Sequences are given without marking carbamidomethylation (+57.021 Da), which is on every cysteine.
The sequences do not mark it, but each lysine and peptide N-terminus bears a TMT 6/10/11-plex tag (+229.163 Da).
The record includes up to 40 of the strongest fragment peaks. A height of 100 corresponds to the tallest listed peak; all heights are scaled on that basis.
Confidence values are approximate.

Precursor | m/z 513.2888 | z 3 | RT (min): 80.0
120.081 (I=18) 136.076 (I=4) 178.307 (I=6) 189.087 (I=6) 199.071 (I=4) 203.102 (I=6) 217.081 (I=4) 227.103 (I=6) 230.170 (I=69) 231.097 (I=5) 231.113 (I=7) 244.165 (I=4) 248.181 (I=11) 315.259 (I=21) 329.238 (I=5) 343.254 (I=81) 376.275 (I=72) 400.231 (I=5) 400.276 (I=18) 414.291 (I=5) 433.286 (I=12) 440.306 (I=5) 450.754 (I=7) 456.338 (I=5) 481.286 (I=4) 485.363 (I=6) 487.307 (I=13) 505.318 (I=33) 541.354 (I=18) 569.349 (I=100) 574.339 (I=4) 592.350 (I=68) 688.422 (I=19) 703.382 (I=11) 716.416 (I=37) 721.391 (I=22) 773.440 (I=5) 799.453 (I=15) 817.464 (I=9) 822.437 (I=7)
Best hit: LPEFTESEK
Match probability: 0.99
Modifications: only the fixed ones
Theoretical neutral mass: 1536.8441 Da
Error: +0.3 ppm
Explained intensity: 86%
Bond coverage: 8 of 8
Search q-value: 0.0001
Source protein: Lactase/phlorizin hydrolase (Lct, F8VPT3)
Organism: Mus musculus
Matched peaks: 120.08 is immonium F, 189.09 is ES-CO internal, 199.07 is ES-H2O internal, 203.10 is TE-CO internal, 217.08 is ES internal, 227.10 is PE internal, 230.17 is tag ion, 231.10 is TE internal, 315.26 is a1, 343.25 is b1, 376.28 is y1, 440.31 is b2, 487.31 is y2-H2O, 505.32 is y2, 541.35 is a3, 569.35 is b3, 574.34 is y3-H2O, 592.35 is y3, 688.42 is a4, 703.38 is y4-H2O, 716.42 is b4, 721.39 is y4, 799.45 is b5-H2O, 817.46 is b5, 822.44 is y5

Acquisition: The sample was obtained from Mus musculus. Sample conditions: material: jejunal tissue. Proteins were digested with trypsin. Spectra were recorded on Orbitrap Fusion Lumos using HCD fragmentation.